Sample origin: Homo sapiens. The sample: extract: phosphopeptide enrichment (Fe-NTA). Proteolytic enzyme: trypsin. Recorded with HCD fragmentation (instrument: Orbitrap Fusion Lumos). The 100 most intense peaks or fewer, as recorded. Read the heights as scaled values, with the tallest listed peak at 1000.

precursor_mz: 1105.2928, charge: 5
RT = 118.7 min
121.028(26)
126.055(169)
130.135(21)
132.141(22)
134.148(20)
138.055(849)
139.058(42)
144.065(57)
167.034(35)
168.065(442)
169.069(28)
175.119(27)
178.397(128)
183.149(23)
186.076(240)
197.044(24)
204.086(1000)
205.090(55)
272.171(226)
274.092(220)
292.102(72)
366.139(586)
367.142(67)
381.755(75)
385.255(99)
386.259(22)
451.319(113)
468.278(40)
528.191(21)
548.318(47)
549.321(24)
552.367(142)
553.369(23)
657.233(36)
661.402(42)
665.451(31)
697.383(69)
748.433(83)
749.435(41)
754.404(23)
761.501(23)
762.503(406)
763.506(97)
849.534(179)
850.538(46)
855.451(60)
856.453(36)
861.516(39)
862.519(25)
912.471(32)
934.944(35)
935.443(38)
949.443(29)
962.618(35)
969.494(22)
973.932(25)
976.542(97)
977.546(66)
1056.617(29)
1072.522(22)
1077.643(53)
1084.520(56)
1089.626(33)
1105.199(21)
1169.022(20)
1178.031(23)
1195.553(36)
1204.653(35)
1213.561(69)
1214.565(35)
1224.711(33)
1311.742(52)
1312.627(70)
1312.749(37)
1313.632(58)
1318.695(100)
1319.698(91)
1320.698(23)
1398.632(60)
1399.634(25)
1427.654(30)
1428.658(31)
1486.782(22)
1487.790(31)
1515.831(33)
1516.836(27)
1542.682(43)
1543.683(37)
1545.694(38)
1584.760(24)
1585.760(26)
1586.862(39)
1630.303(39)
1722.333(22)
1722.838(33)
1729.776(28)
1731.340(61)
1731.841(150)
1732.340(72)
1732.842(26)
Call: [+304.2071]-TEGEN[+2262.8143]C[+57.0215]TVFDSQAGFSFDLSPLTK[+304.2071] with an M+1 precursor
Probability correct: 0.90
Next best: nothing close
Mods: a TMTpro tag on the N-terminus, an N-glycan of composition HexNAc5Hex5Fuc1NeuAc1 on N5, carbamidomethylation on C6 and a TMTpro tag on K24 | Protein's organism: Homo sapiens | Stretches of unproven order: T1-V8, F9-Q12, G14-F15
Labelled peaks:
ion	m/z
reporter ion	130.135
reporter ion	132.141
reporter ion	134.148
HexNAc fragment oxonium	138.055
HexNAc fragment oxonium iso1	139.058
HexNAc fragment oxonium	144.065
HexNAc-2H2O oxonium	168.065
HexNAc-2H2O oxonium iso1	169.069
HexNAc-H2O oxonium	186.076
HexNAc oxonium	204.086
HexNAc oxonium iso1	205.090
NeuAc-H2O oxonium	274.092
NeuAc oxonium	292.102
HexHexNAc oxonium	366.139
HexHexNAc oxonium iso1	367.142
y4++	381.755
y1	451.319
Hex2HexNAc oxonium	528.191
y2	552.367
y2 iso1	553.369
HexHexNAcNeuAc oxonium	657.233
y3	665.451
y4	762.503
y4 iso1	763.506
y5	849.534
y5 iso1	850.538
y6	962.618
y7	1077.643
b8	1195.553
y8	1224.711
y9	1311.742
y9 iso1	1312.749
y11	1515.831
y11 iso1	1516.836
y12	1586.862
Y1++	1731.340
Y1++ iso1	1731.841
Y1++ iso2	1732.340
Y1++ iso3	1732.842